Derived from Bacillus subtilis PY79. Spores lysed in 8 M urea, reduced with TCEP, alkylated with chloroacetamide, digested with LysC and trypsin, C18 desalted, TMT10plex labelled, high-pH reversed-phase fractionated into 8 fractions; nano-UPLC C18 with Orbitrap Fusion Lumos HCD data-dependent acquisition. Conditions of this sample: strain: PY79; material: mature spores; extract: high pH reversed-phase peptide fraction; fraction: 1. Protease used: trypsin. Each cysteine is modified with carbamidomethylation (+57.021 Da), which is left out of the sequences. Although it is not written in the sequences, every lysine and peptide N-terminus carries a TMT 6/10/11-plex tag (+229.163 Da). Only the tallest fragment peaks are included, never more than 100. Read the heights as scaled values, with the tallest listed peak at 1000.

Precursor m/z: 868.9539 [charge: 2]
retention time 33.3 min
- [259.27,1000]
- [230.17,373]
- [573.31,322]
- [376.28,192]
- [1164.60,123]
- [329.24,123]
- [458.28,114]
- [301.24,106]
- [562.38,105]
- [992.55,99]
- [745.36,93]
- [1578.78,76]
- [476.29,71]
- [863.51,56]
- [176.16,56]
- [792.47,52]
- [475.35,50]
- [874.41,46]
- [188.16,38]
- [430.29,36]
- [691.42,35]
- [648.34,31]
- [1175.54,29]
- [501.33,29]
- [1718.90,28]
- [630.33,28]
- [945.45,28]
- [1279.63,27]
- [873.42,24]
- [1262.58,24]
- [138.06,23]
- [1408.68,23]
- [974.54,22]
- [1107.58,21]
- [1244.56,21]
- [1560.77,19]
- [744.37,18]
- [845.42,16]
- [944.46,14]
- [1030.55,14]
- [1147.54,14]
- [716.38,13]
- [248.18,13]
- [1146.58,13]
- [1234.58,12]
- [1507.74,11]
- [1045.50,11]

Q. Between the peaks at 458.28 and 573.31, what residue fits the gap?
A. The interval measures 115.03 and matches asparagine (N) with deamidation, residue mass 115.03.

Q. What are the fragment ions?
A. 230.17 is cleaved tag | 301.24 is a1 | 329.24 is b1 | 376.28 is y1 | 430.29 is a2 | 458.28 is b2 | 475.35 is y2 | 562.38 is y3 | 573.31 is b3 | 630.33 is b4 | 691.42 is y4 | 745.36 is b5 | 792.47 is y5 | 863.51 is y6 | 974.54 is y7-H2O | 992.55 is y7 | 1107.58 is y8 | 1146.58 is y9-H2O | 1147.54 is a9 | 1164.60 is y9 | 1175.54 is b9 | 1244.56 is b10-H2O | 1279.63 is y10 | 1408.68 is y11

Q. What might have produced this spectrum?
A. VEN(deam)GN(deam)EATESVK (prob. 99%)

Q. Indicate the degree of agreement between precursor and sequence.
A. Compared with the calculated m/z (868.9514), the error amounts to +2.9 ppm.

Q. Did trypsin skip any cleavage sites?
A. No site was missed.